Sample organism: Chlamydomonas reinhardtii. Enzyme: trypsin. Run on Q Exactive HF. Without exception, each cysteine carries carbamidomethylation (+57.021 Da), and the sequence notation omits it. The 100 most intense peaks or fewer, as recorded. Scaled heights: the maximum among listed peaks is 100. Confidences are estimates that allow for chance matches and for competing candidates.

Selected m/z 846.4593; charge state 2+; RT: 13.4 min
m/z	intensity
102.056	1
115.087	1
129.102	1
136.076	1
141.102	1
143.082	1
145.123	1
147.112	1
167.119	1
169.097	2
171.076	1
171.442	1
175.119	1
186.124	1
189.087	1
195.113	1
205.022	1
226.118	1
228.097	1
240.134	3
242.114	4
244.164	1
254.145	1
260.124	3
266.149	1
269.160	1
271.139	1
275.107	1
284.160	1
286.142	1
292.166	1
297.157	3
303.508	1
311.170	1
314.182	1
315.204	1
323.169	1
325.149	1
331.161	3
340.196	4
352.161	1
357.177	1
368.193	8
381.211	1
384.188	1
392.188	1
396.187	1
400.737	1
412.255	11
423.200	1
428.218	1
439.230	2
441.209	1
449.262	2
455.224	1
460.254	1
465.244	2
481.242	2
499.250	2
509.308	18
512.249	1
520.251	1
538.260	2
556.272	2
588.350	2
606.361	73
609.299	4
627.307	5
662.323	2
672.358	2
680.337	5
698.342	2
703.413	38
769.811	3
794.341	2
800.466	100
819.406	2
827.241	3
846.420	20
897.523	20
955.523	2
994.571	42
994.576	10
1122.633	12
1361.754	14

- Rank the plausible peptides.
  STAAPAAGAPPPPPPPPAK (very strong, 99%)

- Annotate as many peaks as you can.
  147.11 = y1, 315.20 = y3, 412.26 = y4, 509.31 = y5, 606.36 = y6, 703.41 = y7, 800.47 = y8, 897.52 = y9, 449.26 = y9^2, 994.57 = y10, 1122.63 = y12, 1361.75 = y15, 189.09 = b2, 260.12 = b3, 331.16 = b4, 428.22 = b5, 499.25 = b6, 627.31 = b8, 698.34 = b9, 129.10 = y1-18, 171.08 = b2-18, 242.11 = b3-18, 481.24 = b6-18, 609.30 = b8-18, 680.34 = b9-18, 115.09 = int(AA-28), 141.10 = int(AP-28), 143.08 = int(AA), 167.12 = int(PP-28), 169.10 = int(AP), 195.11 = int(PP), 226.12 = int(GAP), 240.13 = int(AAP), 266.15 = int(APP), 271.14 = int(AAGA), 292.17 = int(PPP), 297.16 = int(PAAG), 311.17 = int(AAPA), 323.17 = int(GAPP), 368.19 = int(PAAGA), 460.25 = int(PPPPA), 465.24 = int(PAAGAP)

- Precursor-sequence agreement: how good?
  Error -0.1 ppm vs. calculated m/z 846.4594.

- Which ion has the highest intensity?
  Identity of m/z 800.466: y8 - the last 8 residues (PPPPPPAK), charge 1+.

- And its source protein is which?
  NADH dehydrogenase [ubiquinone] flavoprotein 1, mitochondrial (CHLRE_10g422600v5, A8ICJ1), residues 32 to 50 (other genes whose proteins hold it: 1).